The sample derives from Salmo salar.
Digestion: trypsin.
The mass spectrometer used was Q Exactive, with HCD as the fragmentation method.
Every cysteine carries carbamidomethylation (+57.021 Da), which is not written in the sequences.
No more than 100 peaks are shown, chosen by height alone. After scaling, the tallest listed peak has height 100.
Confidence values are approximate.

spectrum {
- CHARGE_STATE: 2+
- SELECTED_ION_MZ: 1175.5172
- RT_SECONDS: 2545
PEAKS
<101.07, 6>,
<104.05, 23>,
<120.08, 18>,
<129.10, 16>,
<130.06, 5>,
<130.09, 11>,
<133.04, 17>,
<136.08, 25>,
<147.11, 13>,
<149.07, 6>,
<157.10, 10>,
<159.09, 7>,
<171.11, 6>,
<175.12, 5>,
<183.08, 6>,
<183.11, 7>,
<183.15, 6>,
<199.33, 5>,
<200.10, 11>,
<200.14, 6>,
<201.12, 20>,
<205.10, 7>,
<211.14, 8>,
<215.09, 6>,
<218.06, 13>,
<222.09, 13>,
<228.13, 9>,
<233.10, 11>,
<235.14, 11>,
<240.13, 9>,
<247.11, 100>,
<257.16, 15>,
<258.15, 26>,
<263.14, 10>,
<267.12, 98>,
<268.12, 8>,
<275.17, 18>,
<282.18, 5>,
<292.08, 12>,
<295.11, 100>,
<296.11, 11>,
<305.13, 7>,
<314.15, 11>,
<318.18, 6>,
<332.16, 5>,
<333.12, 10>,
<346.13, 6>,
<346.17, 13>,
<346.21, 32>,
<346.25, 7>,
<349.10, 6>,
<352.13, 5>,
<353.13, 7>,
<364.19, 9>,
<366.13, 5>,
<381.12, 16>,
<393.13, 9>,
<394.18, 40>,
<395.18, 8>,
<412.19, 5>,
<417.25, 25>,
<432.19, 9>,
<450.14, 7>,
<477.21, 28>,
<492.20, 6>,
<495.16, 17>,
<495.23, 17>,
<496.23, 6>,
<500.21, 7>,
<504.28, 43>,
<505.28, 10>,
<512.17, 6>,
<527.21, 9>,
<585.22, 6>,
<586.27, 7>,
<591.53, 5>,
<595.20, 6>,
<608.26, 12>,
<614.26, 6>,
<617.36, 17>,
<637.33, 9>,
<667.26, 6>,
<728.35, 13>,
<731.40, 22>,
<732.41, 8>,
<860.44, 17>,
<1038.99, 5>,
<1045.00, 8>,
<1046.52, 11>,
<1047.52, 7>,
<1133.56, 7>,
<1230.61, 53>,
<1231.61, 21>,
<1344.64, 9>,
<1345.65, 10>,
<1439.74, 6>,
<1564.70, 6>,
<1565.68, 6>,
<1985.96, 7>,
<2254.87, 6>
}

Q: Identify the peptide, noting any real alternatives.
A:
1. MYVTMCGYNPSWENLSAAQK (0.99)

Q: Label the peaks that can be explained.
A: 295.11 is b2, 267.12 is a2, 1230.61 is y11, 504.28 is y5, 394.18 is b3, 346.21 is y3, 477.21 is b4-H2O, 258.15 is y2-NH3, 417.25 is y4, 136.08 is imm. Y, 104.05 is imm. M, 731.40 is y7, 1231.61 is y11 iso1, 201.12 is int VT, 275.17 is y2, 860.44 is y8, 617.36 is y6, 133.04 is imm. C(cam), 495.16 is int CGYN, 495.23 is b4, 129.10 is y1-H2O, 381.12 is int CGY, 257.16 is y2-H2O, 218.06 is int CG, 147.11 is y1, 346.17 is int YVT-H2O, 292.08 is int MC, 608.26 is b5-H2O, 233.10 is int TM, 130.09 is y1-NH3, 296.11 is b2 iso1, 314.15 is int VTM-H2O, 235.14 is int YV-CO, 1046.52 is y9, 200.10 is int AQ, 1345.65 is y12 iso1, 505.28 is y5 iso1, 263.14 is int YV, 1344.64 is y12, 393.13 is int TMC, 228.13 is int NL, 364.19 is int YVT, 395.18 is b3 iso1, 268.12 is a2 iso1, 1133.56 is y10, 159.09 is imm. W, 1047.52 is y9 iso1, 183.11 is int VT-H2O, 205.10 is int TM-CO, 500.21 is int PSWE, 200.14 is int NL-CO, 349.10 is int MCG, 496.23 is b4 iso1, 512.17 is int MCGY, 614.26 is int PSWEN, 101.07 is imm. Q, 215.09 is int TM-H2O, 332.16 is int VTM

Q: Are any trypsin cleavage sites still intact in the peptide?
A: Zero missed sites.